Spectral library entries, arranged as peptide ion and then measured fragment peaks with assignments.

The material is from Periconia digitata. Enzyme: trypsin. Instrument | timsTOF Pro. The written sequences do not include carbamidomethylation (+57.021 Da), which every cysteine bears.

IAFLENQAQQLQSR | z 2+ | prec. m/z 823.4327
292.1230, 2;
435.1880, 2;
438.2010, 2;
461.2350, 2 = AFLE internal;
495.2850, 2;
499.2480, 3;
503.2920, 5 = y4+;
574.3210, 4 = b5+;
583.3060, 2;
603.2530, 2;
613.8430, 2;
623.8690, 2;
624.1800, 7;
631.3410, 7 = y5+;
632.3250, 2;
658.3600, 2;
667.8120, 7;
680.3010, 2;
688.3600, 2 = b6+;
721.2350, 3;
731.3800, 6 = y12++;
739.8230, 2;
758.3820, 2 = y13-NH3++;
759.4010, 3 = y6+;
767.3840, 2;
771.3220, 2;
773.4170, 7;
799.3910, 4 = b7-NH3+;
813.4210, 4 = y7-NH3+;
814.3210, 4;
815.4250, 2;
816.4180, 9 = b7+;
817.3760, 2;
830.4460, 16 = y7+;
870.4370, 3 = b8-NH3+;
887.4500, 2 = b8+;
950.4680, 2;
958.5010, 8 = y8+;
960.4900, 3;
969.3290, 2;
1015.5080, 4 = b9+;
1019.6200, 9;
1029.4900, 2;
1072.5530, 3 = y9+;
1073.5410, 9;
1109.5160, 2;
1143.5760, 6 = b10+;
1155.6040, 2;
1201.5850, 8 = y10+;
1228.6440, 2;
1245.7170, 3;
1256.6510, 2 = b11+;
1314.6680, 16 = y11+;
1359.6050, 3;
1414.7240, 5;
1445.7300, 3;
1532.7570, 6 = y13+;
1544.8230, 9;
1626.8290, 6;
1628.6270, 8;
1628.8390, 7;
1643.7590, 33;
1645.8560, 100 = precursor+;
1646.6400, 65
Match probability: 0.99

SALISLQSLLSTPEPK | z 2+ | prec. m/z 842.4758
357.2460, 9 = a4+;
371.1510, 4;
385.2460, 3 = b4+;
396.2260, 4;
444.2840, 5;
456.2870, 4;
467.2780, 4;
470.2550, 16 = y4+;
472.2740, 12 = b5+;
498.3230, 3;
527.2780, 5;
559.3130, 3;
567.3450, 16 = b6-H2O+;
582.3740, 6;
585.3550, 12 = b6+;
604.3230, 3;
622.3040, 8;
658.3400, 33 = y6+;
685.4200, 5 = a7+;
695.4030, 7 = b7-H2O+;
706.8230, 7;
707.3970, 3;
713.4160, 10 = b7+;
715.3290, 6;
728.2780, 6;
755.4520, 8;
759.7990, 3;
763.4430, 5 = y14++;
765.6590, 3;
771.4210, 26 = y7+;
785.8010, 5;
800.4540, 8 = b8+;
818.3760, 4;
821.4210, 4;
834.9820, 7;
836.3740, 4;
867.4270, 3;
878.5120, 5;
884.5010, 19 = y8+;
895.5220, 15 = b9-H2O+;
913.5280, 10 = b9+;
916.4720, 5;
953.5290, 3 = y9-H2O+;
971.5370, 45 = y9+;
976.1470, 4;
1008.5870, 5 = b10-H2O+;
1057.5520, 5;
1066.5240, 5;
1069.6331, 6;
1095.6370, 4 = b11-H2O+;
1099.5909, 27 = y10+;
1113.6420, 8 = b11+;
1166.6210, 5;
1195.6370, 3 = y11-NH3+;
1197.6760, 4 = b12-NH3+;
1212.6700, 6 = y11+;
1214.6910, 3 = b12+;
1293.6560, 4;
1299.7000, 22 = y12+;
1301.7100, 9;
1647.9370, 10;
1665.9230, 18;
1682.6470, 8;
1683.9130, 100
Match probability: 0.99

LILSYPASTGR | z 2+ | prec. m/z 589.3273
199.1780, 1 = a2+;
227.1690, 2;
294.6660, 1;
310.1710, 1;
340.2700, 2;
345.2120, 1;
346.1700, 4;
364.1850, 3 = LSY internal;
374.1690, 1;
400.3720, 1;
410.2840, 3;
426.2170, 1;
427.2860, 4 = b4+;
431.2540, 1;
458.2300, 2;
459.2510, 6;
467.2400, 1 = y9-H2O++;
469.2750, 2;
489.7810, 2;
491.2540, 5 = y5+;
492.1580, 1;
494.7730, 1;
523.2060, 2;
532.7830, 1 = y10++;
538.3100, 1;
545.3290, 2;
548.2680, 1;
562.3550, 2;
566.7850, 1;
570.3030, 1;
572.2710, 2;
572.3460, 6;
581.7380, 1;
591.3510, 2;
632.3320, 1;
644.3180, 1;
673.3610, 3;
689.3410, 1;
703.3410, 1;
732.4560, 1;
747.3280, 2;
748.4120, 2;
749.3070, 1;
751.3670, 34 = y7+;
753.3730, 4;
784.2940, 1;
802.4300, 2;
820.3890, 6 = y8-H2O+;
820.7570, 1;
835.4600, 3;
836.4490, 6;
837.9580, 1;
838.3990, 79 = y8+;
849.3910, 1;
921.5280, 1;
933.4720, 4 = y9-H2O+;
951.4830, 100 = y9+;
979.5190, 1;
1005.5490, 2;
1064.5710, 4 = y10+;
1141.5200, 5;
1159.6240, 9;
1178.6450, 1;
1901.3850, 2
Match probability: 0.99

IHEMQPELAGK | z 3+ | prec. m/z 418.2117
223.1510, 3 = a2+;
227.1020, 4 = PE internal;
231.6270, 3;
251.1470, 5 = b2+;
267.1040, 3 = HE internal;
275.1680, 12 = y3+;
298.1470, 3;
302.6290, 3;
307.6750, 5 = y6++;
340.1800, 5 = PEL internal;
353.2000, 3;
380.1880, 54 = b3+;
381.1860, 4;
384.8430, 3;
388.2520, 36 = y4+;
394.6350, 3;
398.1470, 8 = HEM internal;
400.1680, 5;
411.2220, 6 = PELA internal;
415.1730, 8;
423.2280, 3;
424.1700, 4;
432.2210, 4;
481.2830, 4;
483.2320, 6 = a4+;
486.2500, 7;
499.2810, 31 = y5-H2O+;
506.2150, 3;
509.1680, 8;
511.2270, 31 = b4+;
517.2890, 21 = y5+;
522.2480, 4;
526.2050, 12 = HEMQ internal;
528.2540, 28;
530.2560, 8;
533.2750, 4;
537.1730, 5;
538.1690, 8;
545.3210, 4;
554.1970, 10;
578.3270, 13;
582.1980, 3;
591.2580, 4;
596.3370, 13 = y6-H2O+;
607.3560, 3;
614.3450, 100 = y6+;
618.2640, 3;
622.2700, 6;
634.3290, 3;
639.2850, 43 = b5+;
662.3260, 7;
667.3020, 4;
671.3040, 3;
680.4060, 3;
707.2670, 3;
709.3020, 3;
724.3240, 16;
735.2640, 3;
785.3060, 3;
838.4140, 3;
849.3610, 10;
865.3850, 5;
961.3390, 3;
1273.4399, 3
Match probability: 0.99

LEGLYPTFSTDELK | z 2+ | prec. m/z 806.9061
243.1350, 1 = b2+;
300.1530, 6 = b3+;
334.1700, 2 = GLY internal;
385.2430, 4 = a4+;
413.2340, 6 = b4+;
418.2210, 2;
463.2160, 4 = EGLY internal;
464.2340, 1;
465.1670, 3;
500.2140, 3;
531.2820, 1;
535.2180, 2;
548.3010, 15 = a5+;
550.3000, 2;
557.2990, 2;
576.2980, 13 = b5+;
587.2880, 1 = y5-H2O+;
595.2860, 7;
600.7860, 5 = y10++;
612.3050, 4;
637.2730, 1;
687.8390, 2;
692.3390, 5 = y6+;
697.3510, 3;
712.3960, 2;
725.3880, 3;
729.7670, 2;
732.3860, 2;
742.3300, 2;
751.3640, 2;
757.3030, 1;
764.3230, 2;
775.3190, 1;
784.3170, 2;
798.4190, 1;
799.3230, 2;
810.4110, 1;
839.4120, 1 = y7+;
840.4070, 2;
848.4480, 2;
853.4540, 2;
883.4020, 1;
940.4470, 2 = y8+;
999.5470, 13;
1034.5240, 2;
1037.5090, 100 = y9+;
1040.5229, 1;
1112.6310, 1;
1139.6870, 2;
1169.5820, 2;
1197.6080, 2;
1200.5660, 10 = y10+;
1201.5840, 3;
1222.5740, 2;
1314.6390, 2;
1354.6060, 1;
1369.6570, 3;
1370.6689, 6 = y12+;
1398.6620, 2;
1444.7000, 4;
1509.6830, 3;
1591.7729, 2;
1594.8270, 10;
1613.7629, 68
Match probability: 0.99